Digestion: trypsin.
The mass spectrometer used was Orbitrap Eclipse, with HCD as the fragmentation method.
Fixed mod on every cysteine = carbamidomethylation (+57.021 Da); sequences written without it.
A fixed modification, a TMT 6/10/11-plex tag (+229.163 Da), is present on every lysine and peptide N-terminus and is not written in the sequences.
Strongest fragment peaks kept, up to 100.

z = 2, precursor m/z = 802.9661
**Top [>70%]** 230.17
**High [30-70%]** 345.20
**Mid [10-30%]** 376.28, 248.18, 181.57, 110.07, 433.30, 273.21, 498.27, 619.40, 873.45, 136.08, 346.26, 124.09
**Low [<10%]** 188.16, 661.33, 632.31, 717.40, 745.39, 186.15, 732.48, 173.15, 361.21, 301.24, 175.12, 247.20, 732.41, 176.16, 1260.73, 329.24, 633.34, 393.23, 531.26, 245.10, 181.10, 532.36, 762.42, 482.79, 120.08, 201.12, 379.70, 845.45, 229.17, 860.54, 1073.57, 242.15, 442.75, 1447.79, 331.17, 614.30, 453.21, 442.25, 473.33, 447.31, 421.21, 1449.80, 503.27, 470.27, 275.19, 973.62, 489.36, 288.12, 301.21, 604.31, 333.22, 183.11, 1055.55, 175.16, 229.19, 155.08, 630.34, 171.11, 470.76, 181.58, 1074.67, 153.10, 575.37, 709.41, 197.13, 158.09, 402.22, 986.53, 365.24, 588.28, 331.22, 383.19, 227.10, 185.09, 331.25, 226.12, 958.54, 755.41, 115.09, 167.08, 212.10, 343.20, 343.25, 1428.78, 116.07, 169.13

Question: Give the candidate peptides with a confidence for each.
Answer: N[+0.9840]GETLQISVGK
Probability correct: 0.99

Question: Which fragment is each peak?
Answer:
376.28  y1
433.30  y2
532.36  y3
619.40  y4
732.48  y5
860.54  y6
973.62  y7
1074.67  y8
1260.73  y10
345.20  b1
402.22  b2
531.26  b3
632.31  b4
745.39  b5
873.45  b6
986.53  b7
1073.57  b8
614.30  b4-H2O
1055.55  b8-H2O
503.27  a3
604.31  a4
717.40  a5
845.45  a6
958.54  a7
288.12  int. GET
343.20  int. TLQ
230.17  intact tag

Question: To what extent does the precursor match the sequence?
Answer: Theoretical m/z = 802.9666, thus error = -0.6 ppm.

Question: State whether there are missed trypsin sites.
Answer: No site was missed.

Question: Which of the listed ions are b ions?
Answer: b1, b2, b3, b4, b5, b6, b7 and b8.

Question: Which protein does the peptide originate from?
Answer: Thioredoxin-related transmembrane protein 4 (Tmx4, Q8C0L0), residues 76 to 86.